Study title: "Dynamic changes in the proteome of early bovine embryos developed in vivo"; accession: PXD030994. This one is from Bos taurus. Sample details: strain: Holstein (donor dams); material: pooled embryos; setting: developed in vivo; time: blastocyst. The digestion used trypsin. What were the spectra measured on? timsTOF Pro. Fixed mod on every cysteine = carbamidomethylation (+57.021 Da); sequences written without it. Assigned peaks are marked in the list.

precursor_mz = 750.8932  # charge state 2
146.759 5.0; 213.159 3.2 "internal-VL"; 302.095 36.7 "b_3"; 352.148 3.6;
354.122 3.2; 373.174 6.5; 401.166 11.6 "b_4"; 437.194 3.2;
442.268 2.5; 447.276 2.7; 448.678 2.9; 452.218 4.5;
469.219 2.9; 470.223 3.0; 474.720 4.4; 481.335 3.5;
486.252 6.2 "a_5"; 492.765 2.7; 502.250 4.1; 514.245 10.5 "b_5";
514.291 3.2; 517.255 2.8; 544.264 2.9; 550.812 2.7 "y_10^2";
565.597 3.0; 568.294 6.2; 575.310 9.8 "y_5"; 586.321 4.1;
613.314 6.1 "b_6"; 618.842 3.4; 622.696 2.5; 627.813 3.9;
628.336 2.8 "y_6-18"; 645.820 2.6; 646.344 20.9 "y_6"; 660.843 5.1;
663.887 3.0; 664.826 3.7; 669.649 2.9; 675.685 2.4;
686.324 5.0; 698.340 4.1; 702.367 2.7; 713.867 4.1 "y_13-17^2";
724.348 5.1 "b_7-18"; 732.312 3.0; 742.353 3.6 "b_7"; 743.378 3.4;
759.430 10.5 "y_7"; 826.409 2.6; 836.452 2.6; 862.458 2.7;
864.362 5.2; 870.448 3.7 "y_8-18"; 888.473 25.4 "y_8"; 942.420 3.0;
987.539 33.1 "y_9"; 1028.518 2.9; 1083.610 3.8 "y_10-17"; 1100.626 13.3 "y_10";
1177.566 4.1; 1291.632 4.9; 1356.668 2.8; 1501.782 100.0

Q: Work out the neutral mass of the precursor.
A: Result 1499.772 Da; calc: (m/z − 1.00728) × 2.

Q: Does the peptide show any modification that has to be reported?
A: No, there is none to report.

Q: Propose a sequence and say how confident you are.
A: GDEVLVELAENGKK
Reliability: very high, 99%
Could also be: none

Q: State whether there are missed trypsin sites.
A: Missed after K13; count 1.